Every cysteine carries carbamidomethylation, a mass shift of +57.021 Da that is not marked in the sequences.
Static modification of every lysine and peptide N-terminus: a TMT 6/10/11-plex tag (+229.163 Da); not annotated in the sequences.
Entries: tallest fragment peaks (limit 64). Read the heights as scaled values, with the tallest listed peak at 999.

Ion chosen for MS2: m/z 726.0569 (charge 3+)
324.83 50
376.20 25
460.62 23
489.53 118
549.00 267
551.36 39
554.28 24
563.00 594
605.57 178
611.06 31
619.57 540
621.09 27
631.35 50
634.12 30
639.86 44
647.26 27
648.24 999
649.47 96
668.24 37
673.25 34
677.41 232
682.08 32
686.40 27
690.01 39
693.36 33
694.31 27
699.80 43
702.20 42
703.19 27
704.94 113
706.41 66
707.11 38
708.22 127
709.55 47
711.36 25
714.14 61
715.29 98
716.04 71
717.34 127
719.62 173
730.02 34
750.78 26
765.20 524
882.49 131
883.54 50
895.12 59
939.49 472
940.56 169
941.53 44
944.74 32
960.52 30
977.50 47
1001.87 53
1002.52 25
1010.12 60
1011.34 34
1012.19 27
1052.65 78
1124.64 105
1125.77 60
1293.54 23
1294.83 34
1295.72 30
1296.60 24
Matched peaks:
b7++: 489.53
y4+: 551.36
b8++: 563.00
b9++: 619.57
y5-NH3+: 631.35
y5+ or b10++: 648.24
y6+: 719.62
b12++: 765.20
y7+: 882.49
y7+ M+1: 883.54
b14++: 895.12
y8+: 939.49
y8+ M+1: 940.56
b15++: 944.74
b7-NH3+: 960.52
b7+: 977.50
y9+: 1052.65
b8+: 1124.64
b8+ M+1: 1125.77
b10+: 1294.83
b10+ M+1: 1295.72
Peptide: RYLNSGGFIGYAPYVNR (almost certain)
Chemical formula: C98[13C]4H151N26[15N]O26
Theoretical neutral mass: 2175.1428 Da
Intensity explained: 63%
Species: Homo sapiens
Measured neutral mass: 2175.149 Da
Stretches of unproven order: R1-G7, N16-R17

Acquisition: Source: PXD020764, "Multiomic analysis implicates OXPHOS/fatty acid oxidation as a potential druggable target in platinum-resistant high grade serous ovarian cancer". The sample derives from Homo sapiens. Sample conditions: material: cells; health: high grade serous ovarian cancer; extract: acetyl-lysine peptide enrichment (acetylome); multiplexed conditions: cell line pairs (platinum-sensitive and resistant), carboplatin 8 h, 24 h or vehicle, plus bridge channel. Cleavage enzyme: trypsin. Fragmentation: CID; instrument: Orbitrap Fusion. Fragments were measured at unit resolution, so match them within 0.5 m/z.